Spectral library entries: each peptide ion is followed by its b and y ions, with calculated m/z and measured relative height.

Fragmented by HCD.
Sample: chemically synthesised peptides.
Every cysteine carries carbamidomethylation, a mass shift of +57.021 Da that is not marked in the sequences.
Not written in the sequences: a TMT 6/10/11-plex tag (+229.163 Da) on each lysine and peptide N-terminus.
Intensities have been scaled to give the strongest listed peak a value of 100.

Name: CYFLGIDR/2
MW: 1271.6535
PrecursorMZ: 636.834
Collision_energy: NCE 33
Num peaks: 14
175.119 100 y1
290.146 4 y2
390.201 26 b1
403.230 1 y3
460.251 7 y4
553.264 19 b2
573.336 7 y5
700.333 29 b3
720.404 7 y6
813.417 17 b4
870.438 27 b5
883.467 12 y7
983.522 7 b6
1098.549 23 b7

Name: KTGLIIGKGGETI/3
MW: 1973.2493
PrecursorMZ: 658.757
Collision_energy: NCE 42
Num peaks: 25
132.102 4 y1
233.150 10 y2
294.218 9 b1^2
344.742 10 b2^2
373.252 60 b3^2
429.794 100 b4^2
486.336 61 b5^2
542.878 11 b6^2
571.389 7 b7^2
587.428 10 b1
615.387 5 y10^2
688.476 4 b2
745.497 12 b3
807.039 2 b10^2
833.493 7 y6
858.581 29 b4
871.561 2 b11^2
890.514 38 y7
971.665 16 b5
1003.599 21 y8
1084.749 5 b6
1116.683 6 y9
1141.771 4 b7
1286.788 3 y11
1387.836 3 y12

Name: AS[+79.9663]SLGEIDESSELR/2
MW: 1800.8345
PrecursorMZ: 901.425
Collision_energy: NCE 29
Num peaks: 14
175.119 100 y1
288.203 93 y2
301.207 58 b1
468.206 24 b2
591.310 34 y5
668.322 19 b4
720.352 95 y6
835.379 15 y7
854.386 31 b6
948.463 30 y8
1082.497 28 b8
1134.527 42 y10
1247.611 16 y11
1334.643 49 y12

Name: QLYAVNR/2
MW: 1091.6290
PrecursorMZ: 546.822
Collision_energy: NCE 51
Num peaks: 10
175.119 76 y1
289.162 10 y2
358.229 100 b1
388.230 4 y3
459.267 5 y4
471.313 84 b2
622.331 4 y5
634.376 49 b3
705.413 12 b4
735.415 3 y6

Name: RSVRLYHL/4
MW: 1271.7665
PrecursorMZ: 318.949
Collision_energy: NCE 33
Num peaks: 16
132.102 73 y1
193.639 27 b1^2
237.155 24 b2^2
243.496 96 b4^3
269.161 20 y2
281.190 42 b5^3
286.690 11 b3^2
335.545 40 b6^3
364.740 93 b4^2
381.231 20 b7^3
386.271 9 b1
421.282 36 b5^2
432.224 4 y3
473.303 9 b2
502.814 100 b6^2
572.372 11 b3